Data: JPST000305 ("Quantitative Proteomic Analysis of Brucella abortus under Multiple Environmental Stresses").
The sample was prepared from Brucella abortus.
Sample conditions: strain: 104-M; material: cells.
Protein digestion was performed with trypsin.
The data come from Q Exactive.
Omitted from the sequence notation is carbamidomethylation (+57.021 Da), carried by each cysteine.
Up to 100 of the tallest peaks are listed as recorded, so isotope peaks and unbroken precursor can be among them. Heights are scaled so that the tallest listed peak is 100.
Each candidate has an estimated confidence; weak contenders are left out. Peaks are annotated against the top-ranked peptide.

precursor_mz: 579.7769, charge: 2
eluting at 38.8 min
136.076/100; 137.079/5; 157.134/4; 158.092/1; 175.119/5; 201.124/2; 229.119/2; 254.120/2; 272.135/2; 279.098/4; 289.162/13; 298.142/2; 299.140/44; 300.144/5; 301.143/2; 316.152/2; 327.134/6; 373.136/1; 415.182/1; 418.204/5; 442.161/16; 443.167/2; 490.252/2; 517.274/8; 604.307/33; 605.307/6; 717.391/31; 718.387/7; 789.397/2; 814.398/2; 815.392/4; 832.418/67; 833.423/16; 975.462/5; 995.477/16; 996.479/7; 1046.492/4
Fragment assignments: 136.076 [Imm-Y]; 137.079 [Imm-Y M+1]; 158.092 [y1-NH3]; 175.119 [y1]; 201.124 [internal LS]; 229.119 [internal DL]; 272.135 [y2-NH3]; 279.098 [internal YD]; 289.162 [y2]; 298.142 [internal DLS-H2O]; 299.140 [a2]; 300.144 [a2 M+1]; 316.152 [internal DLS]; 327.134 [b2]; 418.204 [y3]; 442.161 [b3]; 443.167 [b3 M+1]; 517.274 [y4]; 604.307 [y5]; 605.307 [y5 M+1]; 717.391 [y6]; 815.392 [y7-NH3]; 832.418 [y7]; 833.423 [y7 M+1]; 995.477 [y8]; 996.479 [y8 M+1]
Candidate peptides:
1) YYDLSVENR (99%)
Formula: C51H75N13O18; Monoisotopic mass: 1157.5353 Da; Mass error: +3.4 ppm; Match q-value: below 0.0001; Measured neutral mass: 1157.539 Da